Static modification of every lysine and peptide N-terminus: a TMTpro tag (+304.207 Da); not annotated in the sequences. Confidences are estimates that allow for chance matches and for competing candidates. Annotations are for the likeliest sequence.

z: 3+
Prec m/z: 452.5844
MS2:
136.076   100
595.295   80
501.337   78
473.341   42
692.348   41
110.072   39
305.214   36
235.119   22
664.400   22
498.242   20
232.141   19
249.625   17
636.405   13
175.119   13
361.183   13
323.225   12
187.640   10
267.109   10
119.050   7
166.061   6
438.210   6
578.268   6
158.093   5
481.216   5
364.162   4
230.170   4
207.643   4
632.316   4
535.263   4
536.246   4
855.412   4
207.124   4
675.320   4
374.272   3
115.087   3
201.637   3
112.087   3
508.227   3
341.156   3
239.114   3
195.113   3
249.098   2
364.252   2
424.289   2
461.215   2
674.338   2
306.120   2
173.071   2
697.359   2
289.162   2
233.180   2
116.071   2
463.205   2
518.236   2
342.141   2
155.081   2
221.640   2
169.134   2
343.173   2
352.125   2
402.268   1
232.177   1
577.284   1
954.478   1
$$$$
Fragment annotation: 110.072 is immonium H, 112.087 is immonium R-NH3, 136.076 is immonium Y, 158.093 is y1-NH3, 175.119 is y1, 195.113 is int. PP, 207.124 is int. PH-CO, 232.141 is y2, 235.119 is int. PH, 239.114 is int. HE-CO, 249.098 is int. HE-H2O, 249.625 is y4 2+, 267.109 is int. HE, 305.214 is whole tag, 343.173 is y3-H2O, 361.183 is y3, 364.162 is int. PHE, 374.272 is a1, 402.268 is b1, 461.215 is int. PPHE, 473.341 is a2, 481.216 is y4-NH3, 498.242 is y4, 501.337 is b2, 518.236 is int. PPHEG, 577.284 is y5-H2O, 578.268 is y5-NH3, 595.295 is y5, 636.405 is a3, 664.400 is b3, 674.338 is y6-H2O, 675.320 is y6-NH3, 692.348 is y6, 855.412 is y7, 954.478 is y8
Proposed sequence: PVYPPHEGR, 99%
Chemical formula: C56[13C]7H95N15[15N]2O16
Mass error: -0.3 ppm
Matched intensity: 86%
Bond coverage: 8 of 8
Species: Homo sapiens

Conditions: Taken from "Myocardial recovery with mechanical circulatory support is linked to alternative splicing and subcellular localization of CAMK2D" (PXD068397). Sample from Homo sapiens. Proteins were proteolysed with trypsin. Mass spectrometer: Q Exactive HF-X. The peak lists were processed by MaxQuant, which moves fragments of known charge to their 1+ m/z.